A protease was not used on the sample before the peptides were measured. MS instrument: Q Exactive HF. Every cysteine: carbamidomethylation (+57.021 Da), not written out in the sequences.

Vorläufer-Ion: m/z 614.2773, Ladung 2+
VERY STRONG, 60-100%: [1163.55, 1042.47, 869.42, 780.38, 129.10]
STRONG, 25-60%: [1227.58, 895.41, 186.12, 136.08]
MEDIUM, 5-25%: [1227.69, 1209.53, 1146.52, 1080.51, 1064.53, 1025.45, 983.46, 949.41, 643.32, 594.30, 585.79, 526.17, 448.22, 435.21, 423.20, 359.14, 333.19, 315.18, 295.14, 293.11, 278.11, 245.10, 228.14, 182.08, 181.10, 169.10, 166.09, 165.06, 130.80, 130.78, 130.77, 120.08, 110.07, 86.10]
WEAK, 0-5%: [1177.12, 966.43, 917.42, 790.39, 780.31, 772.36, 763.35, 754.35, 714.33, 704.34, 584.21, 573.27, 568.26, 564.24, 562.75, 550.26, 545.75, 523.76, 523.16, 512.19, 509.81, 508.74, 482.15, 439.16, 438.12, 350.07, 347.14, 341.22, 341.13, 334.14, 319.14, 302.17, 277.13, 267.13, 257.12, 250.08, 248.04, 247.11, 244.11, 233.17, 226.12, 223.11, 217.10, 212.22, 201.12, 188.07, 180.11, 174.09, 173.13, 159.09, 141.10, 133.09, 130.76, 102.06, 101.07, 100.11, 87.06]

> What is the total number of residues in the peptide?
10 residues.

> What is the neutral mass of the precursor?
Using (m/z − 1.00728) × 2, the mass is 1226.540 Da.

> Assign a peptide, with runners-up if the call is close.
  M[Oxidation]PNPEGRYTF, probability 99%

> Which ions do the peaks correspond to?
y7: 869.42
imm(Y): 136.08
y8: 983.46
y9: 1080.51
y5: 643.32
imm(F): 120.08
b2: 245.10
b2-CH4SO: 181.10
y7^2+: 435.21
y1: 166.09
b3: 359.14
b3-CH4SO: 295.14
y6: 772.36
y6-H2O: 754.35
imm(E): 102.06
y8-NH3: 966.43
internal PEGRYT: 704.34
imm(N): 87.06
b4-NH3: 439.16
a2: 217.10
y2: 267.13
b3-H2O: 341.13
Probably mixed in: GKFDWRQQY, charge 2, m/z 614.30; its peaks: y1 182.08, b2 186.12, b3 333.19, b4 448.22, y4 594.30, y5 780.38, y6 895.41, y7 1042.47